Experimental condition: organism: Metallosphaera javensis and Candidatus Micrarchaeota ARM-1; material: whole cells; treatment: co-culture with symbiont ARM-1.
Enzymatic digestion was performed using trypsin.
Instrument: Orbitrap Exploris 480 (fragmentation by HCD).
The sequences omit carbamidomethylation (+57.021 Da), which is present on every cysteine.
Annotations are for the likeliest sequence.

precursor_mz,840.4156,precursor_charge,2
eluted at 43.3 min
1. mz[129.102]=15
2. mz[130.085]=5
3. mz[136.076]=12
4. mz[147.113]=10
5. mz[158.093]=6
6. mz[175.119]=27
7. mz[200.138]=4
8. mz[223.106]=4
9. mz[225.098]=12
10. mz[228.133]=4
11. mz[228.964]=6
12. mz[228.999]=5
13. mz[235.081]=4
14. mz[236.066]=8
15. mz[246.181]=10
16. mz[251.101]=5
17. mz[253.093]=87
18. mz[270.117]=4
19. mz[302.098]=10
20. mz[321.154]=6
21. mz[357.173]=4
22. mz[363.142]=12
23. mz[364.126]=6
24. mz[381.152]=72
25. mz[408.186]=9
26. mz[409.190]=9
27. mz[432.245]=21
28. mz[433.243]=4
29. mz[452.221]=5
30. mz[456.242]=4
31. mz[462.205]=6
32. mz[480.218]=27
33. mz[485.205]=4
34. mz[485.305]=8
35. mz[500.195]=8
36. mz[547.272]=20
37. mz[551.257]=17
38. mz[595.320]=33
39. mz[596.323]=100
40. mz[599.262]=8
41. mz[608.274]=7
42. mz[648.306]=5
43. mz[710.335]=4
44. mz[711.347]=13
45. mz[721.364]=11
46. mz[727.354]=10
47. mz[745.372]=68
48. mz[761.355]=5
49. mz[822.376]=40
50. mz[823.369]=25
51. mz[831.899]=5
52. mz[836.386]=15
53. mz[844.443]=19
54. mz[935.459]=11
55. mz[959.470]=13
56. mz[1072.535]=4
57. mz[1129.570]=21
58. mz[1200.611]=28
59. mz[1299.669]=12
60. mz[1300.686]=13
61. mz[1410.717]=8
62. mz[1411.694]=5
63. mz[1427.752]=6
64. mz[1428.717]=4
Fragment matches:
- y1-H2O+, 129.102
- y1-NH3+, 130.085
- y1+, 147.113
- internal QV-CO, 200.138
- a2+, 225.098
- internal QV, 228.133
- b2-H2O+, 235.081
- y2+, 246.181
- b2+, 253.093
- internal DGE, 302.098
- b3-H2O+, 363.142
- b3-NH3+, 364.126
- b3+, 381.152
- y4+, 432.245
- a4+, 452.221
- b4-H2O+, 462.205
- b4+, 480.218
- internal PTDGE, 500.195
- y5+, 547.272
- b5+, 551.257
- b6+, 608.274
- b7+, 721.364
- y7-H2O+, 727.354
- y7+, 745.372
- parent-NH3++, 831.899
- b8+, 836.386
- y8+, 844.443
- b9+, 935.459
- y9+, 959.470
- y11+, 1129.570
- y12+, 1200.611
- y13+, 1299.669
- y14-NH3+, 1410.717
- y14+, 1427.752
Call: DHQVAGIDVPTDGEVK (confidence 99%)
Theoretical neutral mass: 1678.8162 Da
Precursor mass error: +0.2 ppm
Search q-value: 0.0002